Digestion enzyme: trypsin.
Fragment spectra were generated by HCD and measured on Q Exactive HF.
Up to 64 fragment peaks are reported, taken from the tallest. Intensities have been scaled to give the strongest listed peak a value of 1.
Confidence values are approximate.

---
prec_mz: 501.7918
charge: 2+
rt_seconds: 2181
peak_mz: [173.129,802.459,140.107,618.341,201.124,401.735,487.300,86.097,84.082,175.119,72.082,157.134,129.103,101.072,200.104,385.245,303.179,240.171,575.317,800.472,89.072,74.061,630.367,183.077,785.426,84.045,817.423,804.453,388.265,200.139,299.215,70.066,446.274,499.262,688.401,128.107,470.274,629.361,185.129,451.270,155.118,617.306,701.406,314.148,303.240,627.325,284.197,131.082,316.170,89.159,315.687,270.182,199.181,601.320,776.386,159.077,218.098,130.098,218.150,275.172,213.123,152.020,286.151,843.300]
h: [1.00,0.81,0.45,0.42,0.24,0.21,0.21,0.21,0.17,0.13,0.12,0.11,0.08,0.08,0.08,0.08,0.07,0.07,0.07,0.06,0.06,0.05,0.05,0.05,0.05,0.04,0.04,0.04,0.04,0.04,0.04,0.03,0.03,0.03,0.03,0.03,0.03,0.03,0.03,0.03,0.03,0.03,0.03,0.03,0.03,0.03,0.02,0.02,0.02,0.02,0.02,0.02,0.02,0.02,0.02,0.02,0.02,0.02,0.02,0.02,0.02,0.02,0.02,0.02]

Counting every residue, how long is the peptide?
It contains 7 residues.

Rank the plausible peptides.
TVK[Propionyl]MK[Propionyl]QR - very likely, 90%

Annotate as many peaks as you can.
72.08 immonium V; 74.06 a1; 84.05 immonium Q-NH3; 101.07 immonium Q; 173.13 a2; 175.12 y1; 201.12 b2; 284.20 internal VK[Propionyl]; 286.15 y2-NH3; 303.18 y2; 316.17 internal K[Propionyl]M; 385.25 b3; 401.74 y5++; 451.27 y6++; 470.27 y3-NH3; 487.30 y3; 499.26 b4-NH3; 601.32 y4-NH3; 618.34 y4; 802.46 y5

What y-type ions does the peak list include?
y1, y2, y3, y4, y5 and y6.

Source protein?
Histone PARylation factor 1 (HPF1, Q9NWY4), residues 207 to 213.

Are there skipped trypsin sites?
No, none.

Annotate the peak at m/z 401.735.
The peak at m/z 401.735 is the ion y5++, which here means the last 5 residues (KMKQR), charge 2+.